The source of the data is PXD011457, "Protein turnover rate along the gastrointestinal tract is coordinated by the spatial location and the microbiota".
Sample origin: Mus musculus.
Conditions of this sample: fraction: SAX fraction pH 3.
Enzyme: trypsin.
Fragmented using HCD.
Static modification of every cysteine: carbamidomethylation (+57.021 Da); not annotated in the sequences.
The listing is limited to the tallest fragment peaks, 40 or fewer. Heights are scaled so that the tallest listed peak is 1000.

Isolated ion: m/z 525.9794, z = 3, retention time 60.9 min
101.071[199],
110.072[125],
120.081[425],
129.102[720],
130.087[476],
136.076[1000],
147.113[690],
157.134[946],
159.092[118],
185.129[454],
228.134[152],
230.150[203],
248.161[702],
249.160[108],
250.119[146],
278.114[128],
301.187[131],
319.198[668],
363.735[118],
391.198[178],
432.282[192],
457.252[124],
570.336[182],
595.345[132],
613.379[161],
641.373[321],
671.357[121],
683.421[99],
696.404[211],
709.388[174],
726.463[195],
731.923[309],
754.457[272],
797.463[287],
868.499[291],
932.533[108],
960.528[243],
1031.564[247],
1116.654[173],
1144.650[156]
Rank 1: LAQTRAILNYIATK
Reliability: confident, 99%
PTMs: none | Elemental formula: C71H122N20O20 | Monoisotopic mass: 1574.9144 Da | Precursor mass error: +1.2 ppm | Explained intensity: 80% | Bonds covered: 11 of 13 | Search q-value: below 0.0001 | Measured neutral mass: 1574.916 Da
Fragment ions: 147.113 is y1, 248.161 is y2, 319.198 is y3, 432.282 is y4, 595.345 is y5, 709.388 is y6, 696.404 is y12++, 731.923 is y13++, 185.129 is b2, 570.336 is b5, 641.373 is b6, 754.457 is b7, 1144.650 is b10, 129.102 is y1-H2O, 130.087 is y1-NH3, 230.150 is y2-H2O, 301.187 is y3-H2O, 157.134 is a2, 613.379 is a6, 726.463 is a7, 1116.654 is a10, 228.134 is LN internal, 250.119 is NY-CO internal, 278.114 is NY internal, 391.198 is LNY internal, 457.252 is AQTR internal, 101.071 is immonium Q, 136.076 is immonium Y